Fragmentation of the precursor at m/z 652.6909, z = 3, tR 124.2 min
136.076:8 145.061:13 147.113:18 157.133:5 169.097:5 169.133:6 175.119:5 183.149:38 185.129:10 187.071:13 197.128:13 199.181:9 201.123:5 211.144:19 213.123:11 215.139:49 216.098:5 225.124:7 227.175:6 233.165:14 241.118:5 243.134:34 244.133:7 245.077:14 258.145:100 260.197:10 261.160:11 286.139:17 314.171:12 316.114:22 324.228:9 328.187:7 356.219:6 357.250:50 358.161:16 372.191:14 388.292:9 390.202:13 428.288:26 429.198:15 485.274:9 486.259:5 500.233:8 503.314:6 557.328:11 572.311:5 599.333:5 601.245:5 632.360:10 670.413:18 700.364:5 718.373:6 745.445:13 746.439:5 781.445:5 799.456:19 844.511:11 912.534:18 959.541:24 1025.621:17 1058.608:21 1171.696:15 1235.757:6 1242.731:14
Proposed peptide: [Carbamidomethyl]-DLADELALVDVIEDKLK
Confidence: 70%
Neutral mass: 1955.051 Da
Fragment matches:
136.076 8 ?
145.061 13 a1
147.113 18 y1
157.133 5 ?
169.097 5 ?
169.133 6 ?
175.119 5 ?
183.149 38 ?
185.129 10 ?
187.071 13 ?
197.128 13 ?
199.181 9 ?
201.123 5 ?
211.144 19 ?
213.123 11 ?
215.139 49 ?
216.098 5 ?
225.124 7 ?
227.175 6 ?
233.165 14 ?
241.118 5 ?
243.134 34 ?
244.133 7 ?
245.077 14 ?
258.145 100 a2
260.197 10 y2
261.160 11 ?
286.139 17 b2
314.171 12 int ELA
316.114 22 int ADE
324.228 9 ?
328.187 7 int LVD
356.219 6 ?
357.250 50 ?
358.161 16 int DEL
372.191 14 ?
388.292 9 y3
390.202 13 ?
428.288 26 ?
429.198 15 int LADE
485.274 9 ?
486.259 5 int IEDK
500.233 8 ?
503.314 6 y4
557.328 11 ?
572.311 5 ?
599.333 5 ?
601.245 5 b5
632.360 10 y5
670.413 18 ?
700.364 5 ?
718.373 6 ?
745.445 13 y6
746.439 5 ?
781.445 5 ?
799.456 19 ?
844.511 11 y7
912.534 18 ?
959.541 24 y8
1025.621 17 ?
1058.608 21 y9
1171.696 15 y10
1235.757 6 ?
1242.731 14 y11

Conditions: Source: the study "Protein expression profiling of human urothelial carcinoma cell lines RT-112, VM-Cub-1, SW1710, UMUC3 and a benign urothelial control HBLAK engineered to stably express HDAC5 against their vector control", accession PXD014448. Organism(s): Homo sapiens. The study examines how stable lentiviral overexpression of HDAC5 changes the proteome of four urothelial carcinoma cell lines (RT112, VM-Cub-1, SW1710, UM-UC-3), each compared with its vector-only control. A benign immortalized urothelial cell line (HBLAK) with vector only was included as a non-cancerous reference. Experimental condition: strain: SW1710; material: cultured cells; genotype: empty vector control; health: urothelial carcinoma; medium: DMEM GlutaMAX with 10% fetal calf serum. Protein cleavage by trypsin. The spectra come from Q Exactive, and fragmentation was by HCD.